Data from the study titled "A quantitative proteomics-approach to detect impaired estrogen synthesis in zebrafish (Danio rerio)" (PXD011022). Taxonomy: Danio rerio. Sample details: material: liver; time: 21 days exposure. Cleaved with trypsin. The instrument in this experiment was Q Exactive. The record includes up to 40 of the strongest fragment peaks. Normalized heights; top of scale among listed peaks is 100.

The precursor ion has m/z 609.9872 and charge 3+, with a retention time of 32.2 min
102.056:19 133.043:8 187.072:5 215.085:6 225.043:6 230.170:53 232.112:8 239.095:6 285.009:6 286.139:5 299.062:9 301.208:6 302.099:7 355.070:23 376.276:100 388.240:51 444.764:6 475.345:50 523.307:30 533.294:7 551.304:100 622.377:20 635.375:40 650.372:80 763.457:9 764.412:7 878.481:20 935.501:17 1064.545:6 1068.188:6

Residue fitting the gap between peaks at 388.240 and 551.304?
Observed 163.064, residue mass 163.063, matched to tyrosine (Y).

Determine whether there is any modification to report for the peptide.
Yes, it carries a TMT 6/10/11-plex tag on the N-terminus, carbamidomethylation on C10 and a TMT 6/10/11-plex tag on K12.

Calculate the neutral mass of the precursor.
Subtract 1.00728 from the m/z and multiply the result by 3: 1826.940 Da.

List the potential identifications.
[+229.1629]-ASYVIDGEEC[+57.0215]VK[+229.1629] (prob. 99%)

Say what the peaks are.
[(102.056, "immonium E"), (133.043, "immonium C(cam)"), (187.072, "internal-GE"), (230.170, "cleaved tag"), (286.139, "internal-IDG"), (301.208, "b1"), (302.099, "internal-DGE"), (376.276, "y1"), (388.240, "b2"), (475.345, "y2"), (523.307, "a3"), (533.294, "b3-H2O"), (551.304, "b3"), (622.377, "a4"), (635.375, "y3"), (650.372, "b4"), (763.457, "b5"), (764.412, "y4"), (878.481, "b6"), (935.501, "b7"), (1064.545, "b8")]

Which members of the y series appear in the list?
y1, y2, y3 and y4.

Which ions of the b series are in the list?
b1, b2, b3, b4, b5, b6, b7 and b8.

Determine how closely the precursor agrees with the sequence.
m/z (calc) = 609.9903; error = -5.0 ppm.